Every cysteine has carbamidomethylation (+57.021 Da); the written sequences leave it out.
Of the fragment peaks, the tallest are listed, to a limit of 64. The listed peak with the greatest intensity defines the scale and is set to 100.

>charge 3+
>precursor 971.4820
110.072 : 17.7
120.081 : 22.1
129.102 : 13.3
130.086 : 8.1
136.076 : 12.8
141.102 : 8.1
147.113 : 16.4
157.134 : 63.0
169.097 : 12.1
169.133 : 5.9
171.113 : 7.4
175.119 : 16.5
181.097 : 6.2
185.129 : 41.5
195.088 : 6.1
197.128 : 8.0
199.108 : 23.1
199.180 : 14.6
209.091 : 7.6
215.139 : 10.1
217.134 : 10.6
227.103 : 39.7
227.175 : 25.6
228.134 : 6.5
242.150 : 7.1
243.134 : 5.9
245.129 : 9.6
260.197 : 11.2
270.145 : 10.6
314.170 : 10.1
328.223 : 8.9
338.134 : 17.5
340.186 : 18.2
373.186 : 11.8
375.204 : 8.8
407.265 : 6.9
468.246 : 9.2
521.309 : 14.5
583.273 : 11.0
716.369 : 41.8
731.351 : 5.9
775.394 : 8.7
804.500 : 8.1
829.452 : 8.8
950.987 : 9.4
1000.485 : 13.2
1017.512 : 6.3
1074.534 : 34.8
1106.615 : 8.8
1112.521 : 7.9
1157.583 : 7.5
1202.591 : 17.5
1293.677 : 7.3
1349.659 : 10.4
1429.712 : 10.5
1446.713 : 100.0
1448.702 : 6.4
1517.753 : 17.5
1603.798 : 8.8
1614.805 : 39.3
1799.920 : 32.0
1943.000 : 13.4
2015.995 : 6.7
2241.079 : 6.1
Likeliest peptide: AIEPELQDN[+0.9840]TPVSSHDASTNGLINFLK at M+1
Confidence: moderate, 70%
Other contenders: AIEPELQ[+0.9840]DNTPVSSHDASTNGLINFLK at M+1, very low, 15%
Source protein: Glucose-6-phosphate isomerase (SFRICE_001351, A0A2H1V8Q8) | Protein positions: 555-581 | Observed mass: 2911.424 Da (M+1 peak)
Matched peaks for the first candidate:
147.113,y1
260.197,y2
407.265,y3
521.309,y4
804.500,y7
1106.615,y10
1603.798,y15
1799.920,y17
950.987,y18²⁺
2015.995,y19
185.129,b2
314.170,b3
1112.521,b10
129.102,y1-H2O
130.086,y1-NH3
2241.079,y21-H2O
157.134,a2
340.186,IEP internal
375.204,INF internal
468.246,PELQ internal
583.273,PELQD internal
110.072,imm H
120.081,imm F

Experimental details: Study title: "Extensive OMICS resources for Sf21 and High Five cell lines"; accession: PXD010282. Organisms in this study: Spodoptera frugiperda and Trichoplusia ni. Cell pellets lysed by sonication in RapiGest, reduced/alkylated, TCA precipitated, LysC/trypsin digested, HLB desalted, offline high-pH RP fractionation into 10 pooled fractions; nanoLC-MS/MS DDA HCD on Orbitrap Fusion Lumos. Sample conditions: strain: Sf21; material: cells; extract: tryptic peptides, high pH reversed-phase prefractionated; method: MaxQuant Andromeda peak list, HCD FTMS. Proteins were proteolysed with trypsin. These are deconvoluted peaks, so an ion of higher charge, the precursor included, can appear at its 1+ m/z.